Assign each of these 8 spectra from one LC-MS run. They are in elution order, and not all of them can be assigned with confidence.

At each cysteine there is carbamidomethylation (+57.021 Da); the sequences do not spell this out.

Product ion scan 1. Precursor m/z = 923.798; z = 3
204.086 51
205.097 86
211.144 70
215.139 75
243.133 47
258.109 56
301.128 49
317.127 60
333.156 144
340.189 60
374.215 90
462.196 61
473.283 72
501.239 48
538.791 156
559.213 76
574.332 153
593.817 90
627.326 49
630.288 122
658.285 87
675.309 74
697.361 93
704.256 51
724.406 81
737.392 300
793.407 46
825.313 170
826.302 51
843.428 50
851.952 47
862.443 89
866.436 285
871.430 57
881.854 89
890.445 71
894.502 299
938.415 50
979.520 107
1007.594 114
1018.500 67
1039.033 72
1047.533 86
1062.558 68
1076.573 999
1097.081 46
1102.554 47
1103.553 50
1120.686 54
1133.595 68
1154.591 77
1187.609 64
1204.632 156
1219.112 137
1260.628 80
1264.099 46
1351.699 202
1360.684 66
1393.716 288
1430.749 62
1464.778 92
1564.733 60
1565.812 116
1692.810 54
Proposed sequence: FGQENVEVYHTLFQPLEYTVAQR selected as M+1
Estimated probability: 0.99
Formula: C127H186N32O38; Source protein: thioredoxin-disulfide reductase (NADPH) (NEMVEDRAFT_v1g188544, A7SDH7); Position in protein: 490-512; Organism: Nematostella vectensis
Annotated peaks:
204.086 51 unknown
205.097 86 b_2
211.144 70 internal PL
215.139 75 internal TL
243.133 47 internal LE
258.109 56 internal QE
301.128 49 internal YH
317.127 60 unknown
333.156 144 b_3
340.189 60 internal PLE
374.215 90 y_3
462.196 61 b_4
473.283 72 y_4
501.239 48 unknown
538.791 156 y_9++
559.213 76 b_5-NH3
574.332 153 y_5
593.817 90 y_10-H2O++
627.326 49 unknown
630.288 122 unknown
658.285 87 b_6-NH3
675.309 74 b_6
697.361 93 unknown
704.256 51 unknown
724.406 81 unknown
737.392 300 y_6
793.407 46 unknown
825.313 170 unknown
826.302 51 unknown
843.428 50 y_14-NH3++
851.952 47 y_14++
862.443 89 unknown
866.436 285 y_7
871.430 57 unknown
881.854 89 unknown
890.445 71 unknown
894.502 299 unknown
938.415 50 unknown
979.520 107 y_8
1007.594 114 unknown
1018.500 67 unknown
1039.033 72 y_17-NH3++
1047.533 86 y_17++
1062.558 68 unknown
1076.573 999 y_9
1097.081 46 y_18++
1102.554 47 unknown
1103.553 50 unknown
1120.686 54 unknown
1133.595 68 unknown
1154.591 77 unknown
1187.609 64 y_10-NH3
1204.632 156 y_10
1219.112 137 unknown
1260.628 80 unknown
1264.099 46 unknown
1351.699 202 y_11
1360.684 66 unknown
1393.716 288 unknown
1430.749 62 unknown
1464.778 92 y_12
1564.733 60 b_13
1565.812 116 unknown
1692.810 54 b_14

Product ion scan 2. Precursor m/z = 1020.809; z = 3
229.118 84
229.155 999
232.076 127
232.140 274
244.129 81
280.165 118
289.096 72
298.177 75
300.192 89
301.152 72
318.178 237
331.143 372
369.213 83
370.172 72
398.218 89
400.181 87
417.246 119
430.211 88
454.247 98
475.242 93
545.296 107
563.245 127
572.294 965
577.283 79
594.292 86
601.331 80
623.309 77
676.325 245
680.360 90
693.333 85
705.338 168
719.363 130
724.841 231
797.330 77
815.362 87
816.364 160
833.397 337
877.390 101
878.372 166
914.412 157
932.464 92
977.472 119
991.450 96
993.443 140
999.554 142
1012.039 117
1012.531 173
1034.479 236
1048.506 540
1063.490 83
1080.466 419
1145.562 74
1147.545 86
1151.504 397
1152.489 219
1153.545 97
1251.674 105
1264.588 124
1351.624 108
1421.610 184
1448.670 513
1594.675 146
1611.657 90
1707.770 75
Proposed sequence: CAVVFDDAIATVEFVNCQSVQCQVNGK selected as M+2
Estimated probability: 0.99
Formula: C129H204N36O44S3; Source protein: Adenylyl cyclase-associated protein (NEMVEDRAFT_v1g161560, A7RQH5); Position in protein: 366-392; Organism: Nematostella vectensis
Annotated peaks:
229.118 84 unknown
229.155 999 unknown
232.076 127 b_2
232.140 274 unknown
244.129 81 unknown
280.165 118 unknown
289.096 72 unknown
298.177 75 unknown
300.192 89 unknown
301.152 72 y_3-NH3
318.178 237 y_3
331.143 372 b_3
369.213 83 unknown
370.172 72 unknown
398.218 89 unknown
400.181 87 unknown
417.246 119 y_4
430.211 88 b_4
454.247 98 unknown
475.242 93 unknown
545.296 107 y_5
563.245 127 unknown
572.294 965 unknown
577.283 79 b_5
594.292 86 unknown
601.331 80 unknown
623.309 77 unknown
676.325 245 unknown
680.360 90 unknown
693.333 85 unknown
705.338 168 y_6
719.363 130 unknown
724.841 231 unknown
797.330 77 unknown
815.362 87 unknown
816.364 160 y_7-NH3
833.397 337 y_7
877.390 101 unknown
878.372 166 b_8
914.412 157 unknown
932.464 92 y_8
977.472 119 unknown
991.450 96 b_9
993.443 140 unknown
999.554 142 unknown
1012.039 117 unknown
1012.531 173 unknown
1034.479 236 y_18++
1048.506 540 unknown
1063.490 83 unknown
1080.466 419 unknown
1145.562 74 unknown
1147.545 86 y_10
1151.504 397 unknown
1152.489 219 unknown
1153.545 97 unknown
1251.674 105 unknown
1264.588 124 unknown
1351.624 108 unknown
1421.610 184 y_12
1448.670 513 unknown
1594.675 146 unknown
1611.657 90 unknown
1707.770 75 unknown

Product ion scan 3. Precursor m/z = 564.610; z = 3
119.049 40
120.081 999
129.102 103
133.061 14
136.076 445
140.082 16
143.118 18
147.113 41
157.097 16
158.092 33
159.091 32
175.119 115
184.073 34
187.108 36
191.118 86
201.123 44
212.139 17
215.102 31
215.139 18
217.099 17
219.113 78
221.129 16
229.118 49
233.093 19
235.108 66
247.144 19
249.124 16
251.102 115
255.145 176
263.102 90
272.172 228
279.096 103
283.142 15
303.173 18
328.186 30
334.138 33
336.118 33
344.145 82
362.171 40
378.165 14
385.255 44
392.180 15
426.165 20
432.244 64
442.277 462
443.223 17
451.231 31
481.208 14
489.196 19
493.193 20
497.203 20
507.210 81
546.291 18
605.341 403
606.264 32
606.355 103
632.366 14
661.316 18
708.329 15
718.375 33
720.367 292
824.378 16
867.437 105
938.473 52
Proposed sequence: YDLDVFAFDYGIPR selected as M+1
Estimated probability: 0.99
Formula: C81H111N17O23
Annotated peaks:
119.049 40 unknown
120.081 999 imm F
129.102 103 unknown
133.061 14 unknown
136.076 445 imm Y
140.082 16 unknown
143.118 18 unknown
147.113 41 unknown
157.097 16 unknown
158.092 33 y_1-NH3
159.091 32 unknown
175.119 115 y_1
184.073 34 unknown
187.108 36 internal DV-CO
191.118 86 internal FA-CO
201.123 44 internal DL-CO
212.139 17 unknown
215.102 31 internal DV
215.139 18 unknown
217.099 17 unknown
219.113 78 internal FA
221.129 16 unknown
229.118 49 internal DL
233.093 19 unknown
235.108 66 internal FD-CO
247.144 19 internal VF
249.124 16 unknown
251.102 115 a_2
255.145 176 y_2-NH3
263.102 90 internal FD
272.172 228 y_2
279.096 103 b_2
283.142 15 unknown
303.173 18 y_5++
328.186 30 internal LDV
334.138 33 internal AFD
336.118 33 internal DYG
344.145 82 internal DLD
362.171 40 internal DVF
378.165 14 unknown
385.255 44 y_3
392.180 15 b_3
426.165 20 internal FDY
432.244 64 unknown
442.277 462 y_4
443.223 17 unknown
451.231 31 unknown
481.208 14 internal FAFD
489.196 19 b_4-H2O
493.193 20 unknown
497.203 20 internal AFDY
507.210 81 b_4
546.291 18 unknown
605.341 403 y_5
606.264 32 unknown
606.355 103 unknown
632.366 14 unknown
661.316 18 unknown
708.329 15 unknown
718.375 33 unknown
720.367 292 y_6
824.378 16 b_7
867.437 105 y_7
938.473 52 y_8

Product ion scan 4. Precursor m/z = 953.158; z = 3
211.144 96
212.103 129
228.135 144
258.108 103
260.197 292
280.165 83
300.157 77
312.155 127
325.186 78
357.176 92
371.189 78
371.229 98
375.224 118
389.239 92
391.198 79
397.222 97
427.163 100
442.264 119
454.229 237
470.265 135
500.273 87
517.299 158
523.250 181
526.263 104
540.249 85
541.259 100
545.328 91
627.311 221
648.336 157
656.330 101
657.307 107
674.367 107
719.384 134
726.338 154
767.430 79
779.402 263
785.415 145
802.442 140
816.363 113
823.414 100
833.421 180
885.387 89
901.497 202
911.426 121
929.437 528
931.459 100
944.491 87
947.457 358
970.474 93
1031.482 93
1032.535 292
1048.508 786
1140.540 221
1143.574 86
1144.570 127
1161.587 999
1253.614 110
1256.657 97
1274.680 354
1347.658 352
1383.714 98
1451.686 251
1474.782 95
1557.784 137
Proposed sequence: VAEGLGECLPNLESIILTNNAMQELK selected as M+1
Estimated probability: 0.99
Formula: C122H206N32O42S2; Source protein: U2A'/phosphoprotein 32 family A C-terminal domain-containing protein (NEMVEDRAFT_v1g236630, A7RTT8); Position in protein: 78-103; Organism: Nematostella vectensis
Annotated peaks:
211.144 96 internal LP
212.103 129 internal PN
228.135 144 internal NL
258.108 103 internal QE
260.197 292 y_2
280.165 83 unknown
300.157 77 b_3
312.155 127 unknown
325.186 78 internal LPN
357.176 92 b_4
371.189 78 internal QEL
371.229 98 y_3-H2O
375.224 118 unknown
389.239 92 y_3
391.198 79 unknown
397.222 97 unknown
427.163 100 unknown
442.264 119 a_5
454.229 237 internal PNLE
470.265 135 b_5
500.273 87 y_4-NH3
517.299 158 y_4
523.250 181 unknown
526.263 104 unknown
540.249 85 unknown
541.259 100 internal PNLES
545.328 91 unknown
627.311 221 unknown
648.336 157 y_5
656.330 101 b_7
657.307 107 unknown
674.367 107 unknown
719.384 134 y_6
726.338 154 unknown
767.430 79 unknown
779.402 263 unknown
785.415 145 unknown
802.442 140 unknown
816.363 113 b_8
823.414 100 unknown
833.421 180 y_7
885.387 89 unknown
901.497 202 unknown
911.426 121 b_9-H2O
929.437 528 b_9
931.459 100 unknown
944.491 87 unknown
947.457 358 y_8
970.474 93 unknown
1031.482 93 y_9-NH3
1032.535 292 unknown
1048.508 786 y_9
1140.540 221 b_11
1143.574 86 y_10-H2O
1144.570 127 y_10-NH3
1161.587 999 y_10
1253.614 110 b_12
1256.657 97 y_11-H2O
1274.680 354 y_11
1347.658 352 unknown
1383.714 98 unknown
1451.686 251 b_14-H2O
1474.782 95 y_13
1557.784 137 unknown

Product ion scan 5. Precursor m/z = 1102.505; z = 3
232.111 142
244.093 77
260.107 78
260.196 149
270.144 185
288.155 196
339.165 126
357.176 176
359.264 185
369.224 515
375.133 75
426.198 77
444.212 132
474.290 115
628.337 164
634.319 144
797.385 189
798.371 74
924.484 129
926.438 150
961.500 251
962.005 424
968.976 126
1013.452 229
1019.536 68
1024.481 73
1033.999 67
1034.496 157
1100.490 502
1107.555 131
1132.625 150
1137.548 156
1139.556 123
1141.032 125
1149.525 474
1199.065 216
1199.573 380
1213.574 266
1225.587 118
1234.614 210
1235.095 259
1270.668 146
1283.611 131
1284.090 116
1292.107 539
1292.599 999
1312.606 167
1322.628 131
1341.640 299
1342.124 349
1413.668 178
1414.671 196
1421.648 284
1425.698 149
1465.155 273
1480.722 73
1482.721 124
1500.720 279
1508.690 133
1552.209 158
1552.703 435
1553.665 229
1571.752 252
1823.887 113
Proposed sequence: SLSSSCVDAVCAMLNHASSLLSSEYCDVLK selected as M+2
Estimated probability: 0.99
Formula: C136H223N37O50S4; Source protein: Conserved oligomeric Golgi complex subunit 4 (NEMVEDRAFT_v1g161387, A7RPW3); Position in protein: 445-474; Organism: Nematostella vectensis
Annotated peaks:
232.111 142 internal CV-CO
244.093 77 unknown
260.107 78 internal CV
260.196 149 y_2
270.144 185 b_3-H2O
288.155 196 b_3
339.165 126 unknown
357.176 176 b_4-H2O
359.264 185 y_3
369.224 515 unknown
375.133 75 internal CVD
426.198 77 unknown
444.212 132 b_5-H2O
474.290 115 y_4
628.337 164 unknown
634.319 144 y_5
797.385 189 y_6
798.371 74 unknown
924.484 129 unknown
926.438 150 y_7
961.500 251 unknown
962.005 424 unknown
968.976 126 unknown
1013.452 229 y_8
1019.536 68 unknown
1024.481 73 unknown
1033.999 67 y_18++
1034.496 157 y_18++ iso1
1100.490 502 y_9
1107.555 131 unknown
1132.625 150 unknown
1137.548 156 unknown
1139.556 123 unknown
1141.032 125 y_20-NH3++
1149.525 474 y_20++
1199.065 216 y_21++
1199.573 380 y_21++ iso1
1213.574 266 y_10
1225.587 118 y_22-H2O++
1234.614 210 unknown
1235.095 259 unknown
1270.668 146 unknown
1283.611 131 unknown
1284.090 116 unknown
1292.107 539 y_23++
1292.599 999 y_23++ iso1
1312.606 167 unknown
1322.628 131 unknown
1341.640 299 y_24++
1342.124 349 unknown
1413.668 178 y_12
1414.671 196 y_12 iso1
1421.648 284 y_25++
1425.698 149 unknown
1465.155 273 y_26++
1480.722 73 unknown
1482.721 124 y_13-H2O
1500.720 279 y_13
1508.690 133 y_27++
1552.209 158 y_28++
1552.703 435 y_28++ iso1
1553.665 229 unknown
1571.752 252 y_14
1823.887 113 unknown

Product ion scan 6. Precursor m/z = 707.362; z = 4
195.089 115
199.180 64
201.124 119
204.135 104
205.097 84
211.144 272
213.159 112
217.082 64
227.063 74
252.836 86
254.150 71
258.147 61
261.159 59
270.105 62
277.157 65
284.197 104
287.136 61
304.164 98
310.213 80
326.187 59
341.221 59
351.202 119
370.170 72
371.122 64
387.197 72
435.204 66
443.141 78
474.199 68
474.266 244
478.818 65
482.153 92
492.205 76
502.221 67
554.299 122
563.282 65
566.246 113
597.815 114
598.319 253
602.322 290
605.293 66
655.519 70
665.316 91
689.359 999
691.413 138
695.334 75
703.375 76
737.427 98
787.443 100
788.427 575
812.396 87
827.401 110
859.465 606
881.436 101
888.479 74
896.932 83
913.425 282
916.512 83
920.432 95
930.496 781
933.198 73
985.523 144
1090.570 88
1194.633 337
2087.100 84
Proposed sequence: GFDTALSDLFGLGSGVSGNVAAVSQAVER selected as M+2
Estimated probability: 0.90
Formula: C122H194N34O43; Source protein: Mutator-like transposase domain-containing protein (NEMVEDRAFT_v1g245240, A7SH47); Position in protein: 294-322; Organism: Nematostella vectensis
Annotated peaks:
195.089 115 unknown
199.180 64 unknown
201.124 119 internal LS
204.135 104 unknown
205.097 84 b_2
211.144 272 unknown
213.159 112 unknown
217.082 64 internal DT
227.063 74 unknown
252.836 86 unknown
254.150 71 unknown
258.147 61 internal LGS
261.159 59 internal LF
270.105 62 unknown
277.157 65 unknown
284.197 104 unknown
287.136 61 y_2-NH3
304.164 98 y_2
310.213 80 unknown
326.187 59 unknown
341.221 59 unknown
351.202 119 unknown
370.170 72 unknown
371.122 64 unknown
387.197 72 unknown
435.204 66 unknown
443.141 78 unknown
474.199 68 b_5-H2O
474.266 244 y_4
478.818 65 unknown
482.153 92 unknown
492.205 76 b_5
502.221 67 unknown
554.299 122 unknown
563.282 65 unknown
566.246 113 unknown
597.815 114 unknown
598.319 253 unknown
602.322 290 y_5
605.293 66 b_6
655.519 70 unknown
665.316 91 unknown
689.359 999 y_6
691.413 138 unknown
695.334 75 unknown
703.375 76 unknown
737.427 98 unknown
787.443 100 unknown
788.427 575 y_7
812.396 87 unknown
827.401 110 unknown
859.465 606 y_8
881.436 101 unknown
888.479 74 unknown
896.932 83 unknown
913.425 282 unknown
916.512 83 unknown
920.432 95 b_9
930.496 781 y_9
933.198 73 unknown
985.523 144 unknown
1090.570 88 unknown
1194.633 337 unknown
2087.100 84 unknown

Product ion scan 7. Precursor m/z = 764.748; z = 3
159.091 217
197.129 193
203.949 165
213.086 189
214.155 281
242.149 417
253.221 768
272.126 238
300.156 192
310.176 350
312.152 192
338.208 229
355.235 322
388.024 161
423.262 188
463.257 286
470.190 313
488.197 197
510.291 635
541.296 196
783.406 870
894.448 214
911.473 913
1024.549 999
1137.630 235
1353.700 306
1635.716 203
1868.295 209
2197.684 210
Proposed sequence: QLLGELNGIDTLLQCLSLYK selected as M+1
Estimated probability: 0.75
Competing matches: QLLGELN[+0.9840]GIDTLLQCLSLYK - 0.20
Source protein: Beta-catenin-like protein 1 (NEMVEDRAFT_v1g186817, A7S818); Position in protein: 270-289; Organism: Nematostella vectensis
Annotated peaks (first sequence):
159.091 217 unknown
197.129 193 unknown
203.949 165 unknown
213.086 189 unknown
214.155 281 a_2
242.149 417 b_2
253.221 768 unknown
272.126 238 unknown
300.156 192 internal LGE
310.176 350 y_2
312.152 192 unknown
338.208 229 b_3-NH3
355.235 322 b_3
388.024 161 unknown
423.262 188 y_3
463.257 286 unknown
470.190 313 unknown
488.197 197 unknown
510.291 635 y_4
541.296 196 b_5
783.406 870 y_6
894.448 214 unknown
911.473 913 y_7
1024.549 999 y_8
1137.630 235 y_9
1353.700 306 y_11
1635.716 203 unknown
1868.295 209 unknown
2197.684 210 unknown

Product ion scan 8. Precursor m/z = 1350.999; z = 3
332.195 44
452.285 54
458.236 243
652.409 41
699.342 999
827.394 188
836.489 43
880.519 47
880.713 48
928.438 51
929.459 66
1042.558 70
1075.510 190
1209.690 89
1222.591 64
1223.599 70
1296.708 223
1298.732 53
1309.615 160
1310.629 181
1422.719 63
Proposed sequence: IPQILSPELFASPYVDELSMMTYLSFFTQPGSPGER selected as M+3
Estimated probability: 0.90
Formula: C186H279N41O56S2; Source protein: Calponin-homology (CH) domain-containing protein (NEMVEDRAFT_v1g240553, A7RTE6); Position in protein: 224-259; Organism: Nematostella vectensis
Annotated peaks:
332.195 44 internal LFA
452.285 54 b_4
458.236 243 y_4
652.409 41 b_6
699.342 999 y_7
827.394 188 y_8
836.489 43 unknown
880.519 47 unknown
880.713 48 unknown
928.438 51 y_9
929.459 66 unknown
1042.558 70 unknown
1075.510 190 y_10
1209.690 89 b_11
1222.591 64 y_11
1223.599 70 y_11 iso1
1296.708 223 b_12
1298.732 53 unknown
1309.615 160 y_12
1310.629 181 y_12 iso1
1422.719 63 y_13

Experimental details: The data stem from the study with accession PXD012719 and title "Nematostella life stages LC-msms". The origin of the sample is Nematostella vectensis. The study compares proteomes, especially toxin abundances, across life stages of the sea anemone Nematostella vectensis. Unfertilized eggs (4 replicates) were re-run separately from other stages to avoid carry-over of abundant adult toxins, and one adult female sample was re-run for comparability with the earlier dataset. Proteolysis: trypsin. Instrument and fragmentation method: Q Exactive, HCD.